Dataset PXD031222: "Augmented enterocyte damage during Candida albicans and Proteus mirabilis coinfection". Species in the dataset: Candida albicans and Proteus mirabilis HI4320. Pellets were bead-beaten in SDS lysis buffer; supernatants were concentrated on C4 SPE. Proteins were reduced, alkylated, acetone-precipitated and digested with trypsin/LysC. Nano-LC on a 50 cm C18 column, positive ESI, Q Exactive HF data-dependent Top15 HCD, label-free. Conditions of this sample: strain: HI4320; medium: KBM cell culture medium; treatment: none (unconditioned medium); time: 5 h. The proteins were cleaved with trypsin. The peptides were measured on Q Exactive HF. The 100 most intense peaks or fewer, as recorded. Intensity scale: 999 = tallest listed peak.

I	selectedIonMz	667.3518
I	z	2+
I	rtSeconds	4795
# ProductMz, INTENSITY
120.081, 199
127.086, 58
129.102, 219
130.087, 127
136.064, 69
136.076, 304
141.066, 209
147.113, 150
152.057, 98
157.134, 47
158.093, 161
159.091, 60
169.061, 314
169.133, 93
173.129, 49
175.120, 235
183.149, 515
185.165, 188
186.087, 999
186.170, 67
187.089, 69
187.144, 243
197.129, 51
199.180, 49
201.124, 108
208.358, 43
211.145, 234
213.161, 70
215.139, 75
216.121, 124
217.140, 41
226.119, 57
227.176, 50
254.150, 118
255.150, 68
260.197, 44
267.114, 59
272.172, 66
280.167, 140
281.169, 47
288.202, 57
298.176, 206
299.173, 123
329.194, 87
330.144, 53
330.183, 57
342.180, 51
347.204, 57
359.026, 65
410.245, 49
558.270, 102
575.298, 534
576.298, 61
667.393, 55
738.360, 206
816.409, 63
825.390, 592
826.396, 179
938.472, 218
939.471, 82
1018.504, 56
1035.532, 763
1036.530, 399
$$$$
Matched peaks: 175.120 is y1; 347.204 is y3; 575.298 is y5; 738.360 is y6; 825.390 is y7; 938.472 is y8; 1035.532 is y9; 186.087 is b2; 299.173 is b3; 329.194 is y3-H2O; 330.183 is y3-NH3; 558.270 is y5-NH3; 1018.504 is y9-NH3; 169.061 is b2-NH3; 158.093 is a2; 173.129 is internal LS-CO; 183.149 is internal LP-CO; 201.124 is internal LS; 211.145 is internal LP; 280.167 is internal PLS-H2O; 298.176 is internal PLS; 136.076 is Y immonium; 187.089 is b2 13C; 281.169 is internal PLS-H2O 13C; 576.298 is y5 13C; 826.396 is y7 13C; 939.471 is y8 13C; 1036.530 is y9 13C
ID: ANLPLSYPMTAR
Match probability: 99%
PTMs: none | Calculated mass: 1332.6860 Da | Error: +2.3 ppm | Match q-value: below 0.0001 | Protein: Inner membrane protein YejM (PMI0823, B4ET90) | Position in protein: 203-214 | Taxon: Proteus mirabilis | Stretches of unproven order: A1-N2, P8-M9, T10-A11